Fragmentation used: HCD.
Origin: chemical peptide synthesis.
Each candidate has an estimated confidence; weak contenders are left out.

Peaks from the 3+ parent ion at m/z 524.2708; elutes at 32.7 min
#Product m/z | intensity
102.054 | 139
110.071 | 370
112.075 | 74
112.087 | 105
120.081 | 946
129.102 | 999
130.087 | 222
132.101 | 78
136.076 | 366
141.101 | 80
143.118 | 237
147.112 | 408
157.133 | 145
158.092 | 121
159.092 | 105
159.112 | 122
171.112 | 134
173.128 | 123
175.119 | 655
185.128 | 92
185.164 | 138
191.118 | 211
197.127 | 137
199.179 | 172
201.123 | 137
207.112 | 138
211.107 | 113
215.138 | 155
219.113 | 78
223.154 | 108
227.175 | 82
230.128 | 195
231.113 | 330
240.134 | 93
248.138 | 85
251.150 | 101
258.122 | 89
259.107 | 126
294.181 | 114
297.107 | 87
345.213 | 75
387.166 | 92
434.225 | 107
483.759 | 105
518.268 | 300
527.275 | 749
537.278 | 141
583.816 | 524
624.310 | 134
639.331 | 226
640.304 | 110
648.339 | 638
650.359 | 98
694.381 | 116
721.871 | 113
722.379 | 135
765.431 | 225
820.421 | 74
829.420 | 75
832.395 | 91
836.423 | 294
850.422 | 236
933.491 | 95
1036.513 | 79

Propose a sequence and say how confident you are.
QFEISVSRSQSFR (0.99)

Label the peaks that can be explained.
102.05 E immonium, 112.09 R-NH3 immonium, 120.08 F immonium, 158.09 y1-NH3, 173.13 IS-CO internal, 175.12 y1, 201.12 IS internal, 248.14 a2, 258.12 b2-H2O, 259.11 b2-NH3, 387.17 b3-H2O, 434.23 y7²⁺, 483.76 y8²⁺, 527.28 y9²⁺, 537.28 y4, 583.82 y10²⁺, 624.31 y5, 639.33 y11-H2O²⁺, 648.34 y11²⁺, 721.87 y12²⁺, 722.38 y12²⁺ isotope, 850.42 y7-NH3, 1036.51 y9-NH3

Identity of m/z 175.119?
m/z 175.119 is y1: the last residue (R), charge 1+.

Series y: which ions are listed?
y1, y4, y5, y7, y8, y9, y10, y11 and y12.

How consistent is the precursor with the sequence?
Calc. m/z 524.2706, error +0.4 ppm.